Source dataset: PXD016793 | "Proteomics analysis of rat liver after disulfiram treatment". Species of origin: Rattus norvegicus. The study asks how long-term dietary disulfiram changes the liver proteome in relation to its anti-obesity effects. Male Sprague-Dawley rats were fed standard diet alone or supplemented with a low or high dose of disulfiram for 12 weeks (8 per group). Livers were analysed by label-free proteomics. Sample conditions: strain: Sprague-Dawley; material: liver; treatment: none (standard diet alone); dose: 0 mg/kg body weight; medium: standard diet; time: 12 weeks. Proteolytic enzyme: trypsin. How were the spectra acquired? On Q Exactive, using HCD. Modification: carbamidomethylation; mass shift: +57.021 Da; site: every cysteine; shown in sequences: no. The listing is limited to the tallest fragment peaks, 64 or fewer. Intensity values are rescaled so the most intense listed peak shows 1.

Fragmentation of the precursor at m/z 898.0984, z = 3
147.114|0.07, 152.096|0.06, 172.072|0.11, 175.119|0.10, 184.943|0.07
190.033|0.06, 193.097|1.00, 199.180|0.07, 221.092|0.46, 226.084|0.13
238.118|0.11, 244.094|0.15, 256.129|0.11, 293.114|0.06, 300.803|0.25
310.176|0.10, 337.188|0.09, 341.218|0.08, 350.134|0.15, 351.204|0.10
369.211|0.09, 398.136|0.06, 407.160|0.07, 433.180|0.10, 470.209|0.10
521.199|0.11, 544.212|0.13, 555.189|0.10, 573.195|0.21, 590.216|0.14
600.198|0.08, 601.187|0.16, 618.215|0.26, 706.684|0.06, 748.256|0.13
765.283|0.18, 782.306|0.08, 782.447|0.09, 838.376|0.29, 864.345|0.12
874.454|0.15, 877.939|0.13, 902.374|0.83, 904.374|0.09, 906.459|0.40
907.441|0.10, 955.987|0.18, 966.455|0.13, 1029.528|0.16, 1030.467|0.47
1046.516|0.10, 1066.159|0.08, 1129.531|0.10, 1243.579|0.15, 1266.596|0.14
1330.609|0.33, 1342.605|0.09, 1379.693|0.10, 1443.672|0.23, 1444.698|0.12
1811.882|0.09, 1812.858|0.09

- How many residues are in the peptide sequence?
  Residue count: 24.

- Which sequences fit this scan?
  GYENGNFVGPTIISNVKPSM(ox)TCYK
Reliability: 99%

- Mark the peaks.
  147.114: y1, 310.176: y2, 470.209: y3, 902.374: y7, 1030.467: y8, 1129.531: y9, 1243.579: y10, 1330.609: y11, 1443.672: y12, 877.939: y15++, 1811.882: y16, 906.459: y16++, 955.987: y17++, 1029.528: y18++, 221.092: b2, 350.134: b3, 521.199: b5, 782.306: b7, 838.376: y7-CH4SO, 1379.693: y12-CH4SO, 874.454: y16-CH4SO++, 618.215: b6-NH3, 765.283: b7-NH3, 864.345: b8-NH3, 193.097: a2, 172.072: internal NG, 226.084: internal EN-H2O, 238.118: internal GPT-H2O, 244.094: internal EN, 256.129: internal GPT, 293.114: internal YE, 369.211: internal GPTI, 433.180: internal NGNF

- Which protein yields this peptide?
  Methylmalonate-semialdehyde/malonate-semialdehyde dehydrogenase [acylating], mitochondrial (Aldh6a1, Q02253), residues 392 to 415.

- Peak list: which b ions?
  b2, b3, b5 and b7.